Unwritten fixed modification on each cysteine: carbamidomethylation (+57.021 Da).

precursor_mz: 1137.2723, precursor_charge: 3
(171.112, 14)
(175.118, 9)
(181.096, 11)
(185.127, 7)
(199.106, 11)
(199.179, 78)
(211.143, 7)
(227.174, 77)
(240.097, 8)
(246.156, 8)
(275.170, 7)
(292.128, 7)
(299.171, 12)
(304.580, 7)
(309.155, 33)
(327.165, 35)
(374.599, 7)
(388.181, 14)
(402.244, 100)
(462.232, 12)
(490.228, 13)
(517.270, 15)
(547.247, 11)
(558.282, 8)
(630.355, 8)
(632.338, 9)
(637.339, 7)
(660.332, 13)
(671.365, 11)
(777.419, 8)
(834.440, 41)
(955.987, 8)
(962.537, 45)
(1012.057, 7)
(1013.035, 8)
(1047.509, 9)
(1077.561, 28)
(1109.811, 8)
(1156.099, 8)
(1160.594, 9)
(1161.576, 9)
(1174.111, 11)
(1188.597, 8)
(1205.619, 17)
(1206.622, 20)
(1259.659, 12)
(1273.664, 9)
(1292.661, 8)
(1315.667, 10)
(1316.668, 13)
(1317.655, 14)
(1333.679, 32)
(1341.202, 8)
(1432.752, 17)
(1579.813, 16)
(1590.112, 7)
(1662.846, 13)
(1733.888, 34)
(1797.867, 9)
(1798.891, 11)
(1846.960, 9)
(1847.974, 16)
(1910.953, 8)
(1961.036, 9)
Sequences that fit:
1. LIIPTQYGITTNAIIAM[+15.9949]FVQQDKGFIDGVAR: 99%
PTMs: oxidation on M17
Formula: C155H249N39O45S
Calculated mass: 3408.8115 Da
Precursor mass error: -4.8 ppm
Share of listed intensity explained: 81%
Cleavages seen: 16 of 30
Neutral mass: 3408.795 Da
Order taken from the database: I3-I14, A16-M17, G28-V29
Matched peaks:
y1	175.118
y2	246.156
y4	402.244
y5	517.270
y6	630.355
y7	777.419
y8	834.440
y9	962.537
y10	1077.561
y11	1205.619
y12	1333.679
y13	1432.752
y14	1579.813
y16	1797.867
y17	1910.953
y17++	955.987
b2	227.174
y11-NH3	1188.597
y12-H2O	1315.667
y15-CH4SO	1662.846
y16-CH4SO	1733.888
y17-CH4SO	1846.960
b18-NH3	1961.036
a2	199.179
int(GI)	171.112
int(PT-H2O)	181.096
int(AI)	185.127
int(PT)	199.106
int(IP)	211.143
int(QY)	292.128
int(NAI)	299.171
int(PTQ-H2O)	309.155
int(PTQ)	327.165
int(TTNA)	388.181
int(QYGI)	462.232
int(PTQY)	490.228
int(PTQYG)	547.247
int(PTQYGI)	660.332
y11 M+1	1206.622
y12-H2O M+1	1316.668
y17-CH4SO M+1	1847.974

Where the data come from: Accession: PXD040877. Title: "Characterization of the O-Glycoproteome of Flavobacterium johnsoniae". The sample material stems from Flavobacterium johnsoniae UW101. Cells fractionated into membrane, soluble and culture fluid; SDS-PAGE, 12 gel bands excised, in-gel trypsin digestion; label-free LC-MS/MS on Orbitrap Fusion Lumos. Conditions of this sample: strain: UW101; material: soluble fraction; extract: SDS-PAGE gel bands, trypsin digest. The protease here was trypsin. Run on Orbitrap Fusion Lumos.